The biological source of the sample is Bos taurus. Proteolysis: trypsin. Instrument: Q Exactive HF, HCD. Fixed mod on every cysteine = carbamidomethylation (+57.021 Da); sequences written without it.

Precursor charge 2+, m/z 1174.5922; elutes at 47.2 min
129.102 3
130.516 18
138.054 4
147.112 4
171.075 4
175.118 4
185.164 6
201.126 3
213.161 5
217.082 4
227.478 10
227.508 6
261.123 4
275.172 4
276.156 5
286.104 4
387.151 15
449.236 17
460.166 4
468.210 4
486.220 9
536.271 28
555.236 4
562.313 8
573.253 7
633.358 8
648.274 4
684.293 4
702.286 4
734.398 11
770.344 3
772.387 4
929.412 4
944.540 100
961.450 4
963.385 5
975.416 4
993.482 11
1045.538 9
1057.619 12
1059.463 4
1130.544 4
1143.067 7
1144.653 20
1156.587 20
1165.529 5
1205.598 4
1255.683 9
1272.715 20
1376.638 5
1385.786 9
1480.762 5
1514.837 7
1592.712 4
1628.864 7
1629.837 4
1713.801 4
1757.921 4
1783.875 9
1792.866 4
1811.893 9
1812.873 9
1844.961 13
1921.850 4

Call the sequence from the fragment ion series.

Precursor at m/z 1174.5922 and 2+, hence neutral mass 2347.170 Da.

y ions read from the C-terminal end; the starting point is water plus a proton (19.018):
y1 147.112: +128.094 = K
y 275.172: +128.060 = tentatively Q, or A + G, order unknown
y 449.236: +174.064 = maybe S + S
y 562.313: +113.077 = L/I
y 633.358: +71.045 = A
y 734.398: +101.040 = T
y 944.540: +210.142 = tentatively L/I + P, order unknown
y 1057.619: +113.079 = L/I
y 1144.653: +87.034 = S
y 1272.715: +128.062 = Q
y 1385.786: +113.071 = L/I
y 1514.837: +129.051 = E
y 1628.864: +114.027 = N
y 1757.921: +129.057 = E
y 1844.961: +87.040 = S
Intact peptide (MH+) less the final y ion: 503.22 = residues left unassigned

For the b series, read from the N-terminus and start from a proton (1.007):
b2 217.082: +216.075 = tentatively D + T, or E + S, order unknown
b 963.385: +746.303 = residues left unassigned

Between the cleavages of b 217.082 and y 1844.961, by the precursor mass: 287.14 = tentatively M + R, or T + W, order unknown

From these steps alone: [gap 216.075][gap 287.14]SENELQSL[gap 210.142]TAL[gap 174.064][gap 128.060]K. L = Leu or Ile.

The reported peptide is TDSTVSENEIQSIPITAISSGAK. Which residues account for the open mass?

- TD: calculated 216.075, observed 216.075
- STV: calculated 287.148, observed 287.14
- PI: calculated 210.137, observed 210.142
- SS: calculated 174.064, observed 174.064
- GA: calculated 128.059, observed 128.060
The peptide's calculated mass is 2347.175 Da.

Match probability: 99%
Matched peaks: y1-H2O at 129.102; y1 at 147.112; y2-NH3 at 201.126; b2 at 217.082; y3 at 275.172; b3-H2O at 286.104; b4-H2O at 387.151; y5 at 449.236; internal-SENE at 460.166; b5-H2O at 486.220; y6 at 562.313; b6-H2O at 573.253; y7 at 633.358; b7-H2O at 702.286; y8 at 734.398; y10 at 944.540; b9 at 963.385; y11 at 1057.619; b10-NH3 at 1059.463; y12 at 1144.653; y13-NH3 at 1255.683; y13 at 1272.715; y14 at 1385.786; y15 at 1514.837; y16 at 1628.864; y17 at 1757.921; y18 at 1844.961